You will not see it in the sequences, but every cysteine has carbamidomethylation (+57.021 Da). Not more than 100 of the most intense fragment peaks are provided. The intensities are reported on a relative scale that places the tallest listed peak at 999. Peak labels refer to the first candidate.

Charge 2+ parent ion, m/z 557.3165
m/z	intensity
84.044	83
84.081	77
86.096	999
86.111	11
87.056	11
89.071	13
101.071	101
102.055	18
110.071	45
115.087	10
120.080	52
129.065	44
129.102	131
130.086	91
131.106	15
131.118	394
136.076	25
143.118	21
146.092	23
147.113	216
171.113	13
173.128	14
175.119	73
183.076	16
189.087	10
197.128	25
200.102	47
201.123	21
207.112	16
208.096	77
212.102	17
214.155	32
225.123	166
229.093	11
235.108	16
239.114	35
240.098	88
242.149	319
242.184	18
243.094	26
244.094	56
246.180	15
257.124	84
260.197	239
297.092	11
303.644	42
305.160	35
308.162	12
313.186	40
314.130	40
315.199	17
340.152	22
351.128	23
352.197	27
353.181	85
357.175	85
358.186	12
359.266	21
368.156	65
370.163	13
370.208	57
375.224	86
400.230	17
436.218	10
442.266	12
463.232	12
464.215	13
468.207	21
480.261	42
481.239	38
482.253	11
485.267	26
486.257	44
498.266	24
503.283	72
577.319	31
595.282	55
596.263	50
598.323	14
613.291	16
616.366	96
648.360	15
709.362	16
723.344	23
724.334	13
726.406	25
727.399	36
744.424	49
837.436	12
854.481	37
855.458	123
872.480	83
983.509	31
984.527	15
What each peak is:
84.044 → immonium Q-NH3
84.081 → immonium K-NH3
86.096 → immonium L/I
101.071 → immonium Q
129.102 → y1-H2O
130.086 → y1-NH3
147.113 → y1
214.155 → a2
225.123 → b2-NH3
242.149 → b2
242.184 → y2-H2O
244.094 → QD internal
257.124 → QQ internal
260.197 → y2
352.197 → b3-H2O
353.181 → b3-NH3
357.175 → LQD internal
370.208 → b3
375.224 → y3
480.261 → b4-H2O
481.239 → b4-NH3
485.267 → y4-H2O
486.257 → y4-NH3
498.266 → b4
503.283 → y4
616.366 → y5
727.399 → y6-NH3
744.424 → y6
855.458 → y7-NH3
872.480 → y7
983.509 → y8-NH3
Proposed sequence: LQQQLQDIK 99%
Mods: none
Formula: C48H84N14O16
Share of listed intensity explained: 65%
Backbone bonds with an ion: 7 of 8
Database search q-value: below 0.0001
Protein's organism: Homo sapiens
Order not fixed by the main ion series: L1-Q2

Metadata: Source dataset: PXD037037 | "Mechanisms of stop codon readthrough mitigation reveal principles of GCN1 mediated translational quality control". The study covers Caenorhabditis elegans and Homo sapiens. Proteins were proteolysed with trypsin. MS/MS on Q Exactive HF, fragmentation by HCD.